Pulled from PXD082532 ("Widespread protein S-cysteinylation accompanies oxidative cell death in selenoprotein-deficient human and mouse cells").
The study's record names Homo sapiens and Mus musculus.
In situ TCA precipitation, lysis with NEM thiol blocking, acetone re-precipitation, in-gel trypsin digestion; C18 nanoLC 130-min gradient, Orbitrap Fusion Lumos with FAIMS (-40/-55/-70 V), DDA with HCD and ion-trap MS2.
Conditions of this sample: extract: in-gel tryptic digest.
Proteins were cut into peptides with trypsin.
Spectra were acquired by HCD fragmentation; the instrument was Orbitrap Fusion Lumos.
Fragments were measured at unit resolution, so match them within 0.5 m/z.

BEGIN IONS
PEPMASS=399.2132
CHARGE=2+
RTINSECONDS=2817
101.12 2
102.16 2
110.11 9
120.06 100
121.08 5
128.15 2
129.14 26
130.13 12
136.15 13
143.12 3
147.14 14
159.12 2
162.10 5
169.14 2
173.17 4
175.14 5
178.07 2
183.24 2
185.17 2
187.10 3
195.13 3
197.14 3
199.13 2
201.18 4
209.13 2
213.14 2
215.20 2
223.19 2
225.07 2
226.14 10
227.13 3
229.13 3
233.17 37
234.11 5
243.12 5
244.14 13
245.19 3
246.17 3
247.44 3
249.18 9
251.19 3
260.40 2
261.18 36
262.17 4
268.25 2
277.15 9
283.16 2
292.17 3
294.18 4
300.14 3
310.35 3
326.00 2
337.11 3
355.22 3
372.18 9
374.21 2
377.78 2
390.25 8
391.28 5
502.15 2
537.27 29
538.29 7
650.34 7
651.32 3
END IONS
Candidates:
#1 (ac)-SLFFGGK | likely
Annotation: y1 = 147.14; y3 = 261.18; b4 = 537.27; y1-H2O = 129.14; y2-NH3 = 187.10; y3-NH3 = 244.14; b2-H2O = 225.07; b2-NH3 = 226.14; b3-H2O = 372.18; a2 = 215.20; imm. F = 120.06